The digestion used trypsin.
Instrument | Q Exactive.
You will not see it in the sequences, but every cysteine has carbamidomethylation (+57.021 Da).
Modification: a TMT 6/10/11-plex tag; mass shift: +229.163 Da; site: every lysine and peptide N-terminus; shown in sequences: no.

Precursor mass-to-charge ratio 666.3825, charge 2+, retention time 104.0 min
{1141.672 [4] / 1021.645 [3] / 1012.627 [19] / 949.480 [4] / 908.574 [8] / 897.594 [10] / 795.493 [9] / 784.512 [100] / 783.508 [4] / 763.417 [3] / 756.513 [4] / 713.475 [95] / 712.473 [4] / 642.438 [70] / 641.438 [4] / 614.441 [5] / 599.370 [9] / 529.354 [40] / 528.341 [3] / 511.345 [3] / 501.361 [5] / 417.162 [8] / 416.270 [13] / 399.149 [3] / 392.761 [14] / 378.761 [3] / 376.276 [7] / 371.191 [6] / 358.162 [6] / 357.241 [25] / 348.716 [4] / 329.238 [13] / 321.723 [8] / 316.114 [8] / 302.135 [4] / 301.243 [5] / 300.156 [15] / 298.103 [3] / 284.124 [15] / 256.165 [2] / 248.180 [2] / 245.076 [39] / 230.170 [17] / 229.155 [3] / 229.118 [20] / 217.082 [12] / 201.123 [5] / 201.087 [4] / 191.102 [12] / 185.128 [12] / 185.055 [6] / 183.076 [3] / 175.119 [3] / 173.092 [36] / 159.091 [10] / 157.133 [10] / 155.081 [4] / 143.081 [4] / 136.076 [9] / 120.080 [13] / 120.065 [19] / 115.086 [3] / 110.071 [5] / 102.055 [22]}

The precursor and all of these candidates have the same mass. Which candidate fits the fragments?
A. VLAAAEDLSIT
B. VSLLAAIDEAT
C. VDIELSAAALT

Selected: B, VSLLAAIDEAT.

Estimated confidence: confident
What each peak is: 102.055: y1-18; 115.086: internal AA-28; 120.065: y1; 143.081: internal AA; 157.133: internal LA-28; 173.092: y2-18; 183.076: internal EA-18; 185.128: internal LA; 191.102: y2; 201.087: internal EA; 201.123: internal SL; 217.082: internal DE-28; 229.118: internal ID; 230.170: tag ion; 245.076: internal DE; 256.165: internal LAA; 298.103: internal DEA-18; 300.156: internal AID; 301.243: a1; 302.135: y3-18; 316.114: internal DEA; 329.238: b1; 358.162: internal IDE; 371.191: internal AAID; 416.270: b2; 417.162: y4-18; 501.361: a3; 511.345: b3-18; 529.354: b3; 614.441: a4; 642.438: b4; 713.475: b5; 756.513: a6; 784.512: b6; 897.594: b7; 1012.627: b8; 1141.672: b9